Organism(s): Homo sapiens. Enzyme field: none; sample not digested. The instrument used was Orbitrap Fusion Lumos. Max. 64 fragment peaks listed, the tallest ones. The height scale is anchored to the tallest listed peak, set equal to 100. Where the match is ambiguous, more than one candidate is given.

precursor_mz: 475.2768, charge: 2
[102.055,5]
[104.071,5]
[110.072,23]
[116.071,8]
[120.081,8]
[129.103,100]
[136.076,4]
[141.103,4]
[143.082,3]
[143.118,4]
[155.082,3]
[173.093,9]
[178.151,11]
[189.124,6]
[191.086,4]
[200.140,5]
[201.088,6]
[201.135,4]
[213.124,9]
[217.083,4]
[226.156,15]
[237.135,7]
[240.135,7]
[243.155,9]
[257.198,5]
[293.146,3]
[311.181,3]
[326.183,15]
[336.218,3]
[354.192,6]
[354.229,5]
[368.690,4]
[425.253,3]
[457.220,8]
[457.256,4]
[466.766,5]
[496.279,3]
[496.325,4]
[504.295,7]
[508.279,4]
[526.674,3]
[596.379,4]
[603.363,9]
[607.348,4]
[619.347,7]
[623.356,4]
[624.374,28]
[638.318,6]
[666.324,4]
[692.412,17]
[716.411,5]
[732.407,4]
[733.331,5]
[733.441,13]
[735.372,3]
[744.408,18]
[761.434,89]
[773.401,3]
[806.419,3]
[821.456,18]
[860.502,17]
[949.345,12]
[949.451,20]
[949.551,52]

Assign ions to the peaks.
189.124 (y2 +VA), 326.183 (y3 +H), 425.253 (y4 +V), 692.412 (y7 +GPL), 821.456 (y8 +E), 624.374 (b6), 761.434 (b7 +H), 860.502 (b8 +V), 240.135 (b2-H2O), 508.279 (b5-NH3), 607.348 (b6-NH3), 744.408 (b7-NH3), 596.379 (a6), 733.441 (a7), 466.766 (precursor-NH3++), 949.551 (precursor), 102.055 (imm E), 110.072 (imm H)

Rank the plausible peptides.
KEGPLVHVA
Assignment confidence: 99%

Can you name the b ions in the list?
b6, b7 and b8.

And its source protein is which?
H(+)/Cl(-) exchange transporter 3 (CLCN3, P51790), residues 281 to 289; number of other genes with the same peptide: 2.